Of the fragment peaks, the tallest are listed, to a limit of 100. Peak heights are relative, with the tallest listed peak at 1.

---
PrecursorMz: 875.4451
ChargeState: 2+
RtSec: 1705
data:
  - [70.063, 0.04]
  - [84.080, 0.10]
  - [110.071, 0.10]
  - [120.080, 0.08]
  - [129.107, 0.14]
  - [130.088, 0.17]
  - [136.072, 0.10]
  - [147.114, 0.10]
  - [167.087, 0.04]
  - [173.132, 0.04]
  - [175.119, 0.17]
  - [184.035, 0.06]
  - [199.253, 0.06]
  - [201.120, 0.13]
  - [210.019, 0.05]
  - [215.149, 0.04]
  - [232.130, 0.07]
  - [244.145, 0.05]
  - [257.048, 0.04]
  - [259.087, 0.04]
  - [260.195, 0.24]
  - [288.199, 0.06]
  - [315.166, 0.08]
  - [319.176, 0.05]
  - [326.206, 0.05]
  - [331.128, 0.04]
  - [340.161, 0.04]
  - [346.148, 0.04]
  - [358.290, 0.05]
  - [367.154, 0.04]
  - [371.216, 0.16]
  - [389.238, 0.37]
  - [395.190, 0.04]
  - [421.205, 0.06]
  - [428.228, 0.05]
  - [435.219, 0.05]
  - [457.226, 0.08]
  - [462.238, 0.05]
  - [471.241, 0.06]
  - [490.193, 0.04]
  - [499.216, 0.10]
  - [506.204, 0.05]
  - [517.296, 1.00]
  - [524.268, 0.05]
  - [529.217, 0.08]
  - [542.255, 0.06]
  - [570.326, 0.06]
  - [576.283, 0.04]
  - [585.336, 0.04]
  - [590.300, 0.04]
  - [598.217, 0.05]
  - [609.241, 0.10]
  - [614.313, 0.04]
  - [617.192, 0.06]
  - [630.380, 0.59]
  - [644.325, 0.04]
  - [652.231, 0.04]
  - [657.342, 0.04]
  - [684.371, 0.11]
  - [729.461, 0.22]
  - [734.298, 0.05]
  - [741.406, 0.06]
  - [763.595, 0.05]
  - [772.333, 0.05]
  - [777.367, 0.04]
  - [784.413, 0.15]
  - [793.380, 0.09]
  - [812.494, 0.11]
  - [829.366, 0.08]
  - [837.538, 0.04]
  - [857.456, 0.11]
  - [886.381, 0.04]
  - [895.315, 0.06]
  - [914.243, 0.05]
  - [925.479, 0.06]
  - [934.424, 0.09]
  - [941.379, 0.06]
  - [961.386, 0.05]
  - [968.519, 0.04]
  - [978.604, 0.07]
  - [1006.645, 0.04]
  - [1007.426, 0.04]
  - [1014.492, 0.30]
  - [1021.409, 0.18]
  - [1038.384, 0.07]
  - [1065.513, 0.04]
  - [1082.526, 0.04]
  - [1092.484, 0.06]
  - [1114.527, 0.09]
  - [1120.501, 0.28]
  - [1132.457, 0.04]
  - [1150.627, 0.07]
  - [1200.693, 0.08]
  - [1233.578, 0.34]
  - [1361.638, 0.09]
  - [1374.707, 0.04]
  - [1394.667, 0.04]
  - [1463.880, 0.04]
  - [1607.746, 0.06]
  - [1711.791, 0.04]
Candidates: {"LIEDGRGC[+47.9847]EVIQEIK": "85%", "another sequence or form": "15%"}
Modifications: trioxidation on C8
Elemental formula: C72H124N20O28S
Calculated mass: 1748.8615 Da
Precursor mass error: +8.1 ppm
Cleavages seen: 9 of 14
Source protein: RNA-binding protein RO60 (RO60, P10155)
Measured neutral mass: 1748.876 Da
Stretches of unproven order: L1-E3, G5-R6, G7-E9
Matched peaks: y1 (147.11); y2 (260.20); y3 (389.24); y4 (517.30); y5 (630.38); y6 (729.46); y12 (1394.67); b4 (471.24); b6 (684.37); b9 (1021.41); b10 (1120.50); b11 (1233.58); b12 (1361.64); y1-NH3 (130.09); b14-H2O(2+) (793.38); imm(K-NH3) (84.08)

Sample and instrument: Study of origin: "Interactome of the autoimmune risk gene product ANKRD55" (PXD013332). Species: Homo sapiens. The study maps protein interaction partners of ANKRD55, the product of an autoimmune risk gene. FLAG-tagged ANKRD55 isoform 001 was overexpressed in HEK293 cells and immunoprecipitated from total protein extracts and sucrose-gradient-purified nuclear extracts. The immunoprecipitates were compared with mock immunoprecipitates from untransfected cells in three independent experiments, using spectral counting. Experimental condition: strain: HEK293; material: cells; genotype: overexpression of FLAG-ANKRD55 isoform 001; extract: total protein extract, FLAG immunoprecipitate; method: nanoLC-MS/MS, LTQ Orbitrap XL, DDA CID. The protease used was trypsin. Acquired with CID fragmentation.